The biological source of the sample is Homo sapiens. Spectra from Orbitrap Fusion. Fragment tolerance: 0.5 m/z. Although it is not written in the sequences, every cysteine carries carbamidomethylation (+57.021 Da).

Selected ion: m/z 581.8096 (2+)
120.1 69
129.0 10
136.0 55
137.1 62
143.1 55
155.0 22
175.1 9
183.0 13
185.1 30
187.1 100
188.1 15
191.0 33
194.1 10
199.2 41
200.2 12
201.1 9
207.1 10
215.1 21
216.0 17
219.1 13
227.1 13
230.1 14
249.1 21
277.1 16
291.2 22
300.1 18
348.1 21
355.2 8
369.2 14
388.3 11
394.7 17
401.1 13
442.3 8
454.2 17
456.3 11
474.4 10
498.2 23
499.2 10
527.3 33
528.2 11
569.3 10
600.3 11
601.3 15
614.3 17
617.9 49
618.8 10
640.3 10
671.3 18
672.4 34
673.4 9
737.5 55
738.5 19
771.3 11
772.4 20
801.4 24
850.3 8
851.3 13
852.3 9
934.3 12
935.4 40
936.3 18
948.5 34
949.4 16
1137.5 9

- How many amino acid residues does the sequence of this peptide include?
  It has 9 residues.

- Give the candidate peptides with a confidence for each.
  1. DVFEAFYK(+8.01)K(+8.01) | high, 99%

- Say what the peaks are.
  120.1 imm F | 136.0 imm Y | 137.1 y1-H2O+ | 155.0 y1+ | 187.1 a2+ | 215.1 b2+ | 291.2 y2+ | 401.1 y6++ | 454.2 y3+ | 601.3 y4+ | 672.4 y5+ | 673.4 y5+ iso1 | 801.4 y6+ | 948.5 y7+ | 949.4 y7+ iso1

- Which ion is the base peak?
  That peak, m/z 187.1, is a2+: the first 2 residues (DV), charge 1+, minus CO.

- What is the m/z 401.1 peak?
  The peak at m/z 401.1 belongs to y6++, i.e. the last 6 residues (EAFYKK), charge 2+.